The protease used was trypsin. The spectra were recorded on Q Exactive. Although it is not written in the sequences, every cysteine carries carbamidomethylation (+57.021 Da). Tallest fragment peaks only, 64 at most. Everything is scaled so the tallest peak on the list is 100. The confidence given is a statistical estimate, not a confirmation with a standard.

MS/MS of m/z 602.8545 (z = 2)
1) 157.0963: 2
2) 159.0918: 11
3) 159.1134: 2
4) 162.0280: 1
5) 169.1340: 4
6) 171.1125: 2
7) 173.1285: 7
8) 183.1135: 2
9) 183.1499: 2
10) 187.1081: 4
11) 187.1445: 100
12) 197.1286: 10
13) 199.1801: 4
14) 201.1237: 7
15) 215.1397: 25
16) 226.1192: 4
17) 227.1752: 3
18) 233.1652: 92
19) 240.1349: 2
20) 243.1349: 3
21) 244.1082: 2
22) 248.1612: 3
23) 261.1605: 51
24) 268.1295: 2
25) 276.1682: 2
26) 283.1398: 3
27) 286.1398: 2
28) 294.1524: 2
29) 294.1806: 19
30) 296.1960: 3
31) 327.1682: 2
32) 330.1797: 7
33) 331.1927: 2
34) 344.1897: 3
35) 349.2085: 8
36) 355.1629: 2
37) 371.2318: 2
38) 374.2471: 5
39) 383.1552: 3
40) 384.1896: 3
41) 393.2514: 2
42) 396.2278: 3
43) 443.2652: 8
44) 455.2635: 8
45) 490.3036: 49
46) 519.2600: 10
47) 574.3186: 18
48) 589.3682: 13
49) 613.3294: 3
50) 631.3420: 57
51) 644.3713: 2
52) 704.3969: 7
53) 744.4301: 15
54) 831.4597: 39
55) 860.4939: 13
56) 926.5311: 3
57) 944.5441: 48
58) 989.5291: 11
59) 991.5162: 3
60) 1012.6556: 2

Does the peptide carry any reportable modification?
No, none to report.

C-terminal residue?
K, lysine.

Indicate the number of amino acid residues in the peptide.
11 amino acid residues.

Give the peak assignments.
248.1612: y2+ +TK | 349.2085: y3+ +T | 574.3186: y5+ +PQ | 631.3420: y6+ +G | 744.4301: y7+ +I | 831.4597: y8+ +S | 944.5441: y9+ +L | 261.1605: b2+ +FL | 374.2471: b3+ +L | 613.3294: y6-H2O+ | 926.5311: y9-H2O+ | 443.2652: b4-H2O+ | 233.1652: a2+ | 171.1125: int. IG | 173.1285: int. LS-CO | 183.1135: int. LS-H2O | 199.1801: int. LL-CO | 201.1237: int. LS | 226.1192: int. PQ | 227.1752: int. LL | 283.1398: int. GPQ | 327.1682: int. PQT | 371.2318: int. LSIG | 384.1896: int. GPQT | 396.2278: int. IGPQ

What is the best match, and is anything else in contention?
1) FLLSIGPQTTK (prob. 85%)
2) FILSIGPQTTK (prob. 5%)
Probably co-isolated: TLEGVDVPVFK/2 at m/z 602.33, with 215.1397: b2+ | 294.1806: y2+ | 393.2514: y3+ | 490.3036: y4+ | 589.3682: y5+ | 704.3969: y6+ | 860.4939: y8+ | 989.5291: y9+